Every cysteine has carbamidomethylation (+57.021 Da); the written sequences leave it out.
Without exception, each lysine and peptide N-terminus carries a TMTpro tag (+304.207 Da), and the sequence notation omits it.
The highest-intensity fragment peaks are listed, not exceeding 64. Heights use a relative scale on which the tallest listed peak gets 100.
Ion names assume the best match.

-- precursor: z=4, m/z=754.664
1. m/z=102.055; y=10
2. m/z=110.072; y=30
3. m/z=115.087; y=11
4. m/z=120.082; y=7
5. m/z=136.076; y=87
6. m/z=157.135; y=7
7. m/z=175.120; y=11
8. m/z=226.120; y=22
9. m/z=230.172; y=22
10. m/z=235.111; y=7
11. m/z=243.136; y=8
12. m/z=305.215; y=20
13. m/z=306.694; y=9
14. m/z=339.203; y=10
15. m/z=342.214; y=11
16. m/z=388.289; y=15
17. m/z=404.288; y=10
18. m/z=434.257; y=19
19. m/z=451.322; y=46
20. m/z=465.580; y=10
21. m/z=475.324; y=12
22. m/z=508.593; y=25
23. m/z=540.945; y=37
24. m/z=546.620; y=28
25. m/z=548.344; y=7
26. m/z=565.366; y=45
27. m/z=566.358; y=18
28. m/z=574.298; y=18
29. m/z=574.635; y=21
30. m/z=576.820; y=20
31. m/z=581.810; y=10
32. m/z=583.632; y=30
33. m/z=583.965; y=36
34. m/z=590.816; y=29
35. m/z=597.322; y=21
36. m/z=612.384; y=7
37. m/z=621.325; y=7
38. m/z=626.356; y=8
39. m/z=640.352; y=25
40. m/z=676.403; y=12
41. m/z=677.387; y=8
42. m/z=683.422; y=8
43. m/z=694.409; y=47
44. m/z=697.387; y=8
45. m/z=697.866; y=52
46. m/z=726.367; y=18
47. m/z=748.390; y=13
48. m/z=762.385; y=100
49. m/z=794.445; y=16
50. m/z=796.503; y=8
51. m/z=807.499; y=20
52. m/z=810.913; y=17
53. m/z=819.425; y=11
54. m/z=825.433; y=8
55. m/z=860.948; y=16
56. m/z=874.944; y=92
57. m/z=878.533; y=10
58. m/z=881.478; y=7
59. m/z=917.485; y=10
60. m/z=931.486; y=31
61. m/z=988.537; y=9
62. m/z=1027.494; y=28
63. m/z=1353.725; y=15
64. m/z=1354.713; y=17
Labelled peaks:
451.322 y1 +K
565.366 y2 +N
694.409 y3 +E
807.499 y4 +I
878.533 y5 +A
404.288 b1 +V
475.324 b2 +A
612.384 b3 +H
306.694 b3 2+
683.422 b4 +A
342.214 b4 2+
796.503 b5 +L
590.816 b8 2+ +CSH
640.352 b9 2+ +V
697.866 b10 2+ +D
465.580 b10 3+
762.385 b11 2+ +E
508.593 b11 3+
810.913 b12 2+ +P
540.945 b12 3+
874.944 b13 2+ +Q
583.632 b13 3+
931.486 b14 2+ +L
621.325 b14 3+
548.344 y2-NH3
676.403 y3-H2O
677.387 y3-NH3
581.810 b8-H2O 2+
226.120 internal-PQ
235.111 internal-YA
243.136 internal-IE
339.203 internal-PQL
102.055 immonium E
110.072 immonium H
136.076 immonium Y
305.215 intact tag
583.965 b13 3+ isotope
Proposed peptides: {"VAHALCSHVDEPQLLYAIENK": 0.99}
Calculated mass: 3014.6145 Da; Intensity explained: 71%; Cleavages seen: 17 of 20; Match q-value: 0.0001; Taxon: Mus musculus; Precursor neutral mass: 3014.627 Da; Order taken from the database: C6-H8, L15-Y16

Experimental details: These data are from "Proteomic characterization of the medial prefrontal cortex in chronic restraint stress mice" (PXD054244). organism=Mus musculus. Proteins were proteolysed with trypsin. Recorded on Orbitrap Fusion Lumos.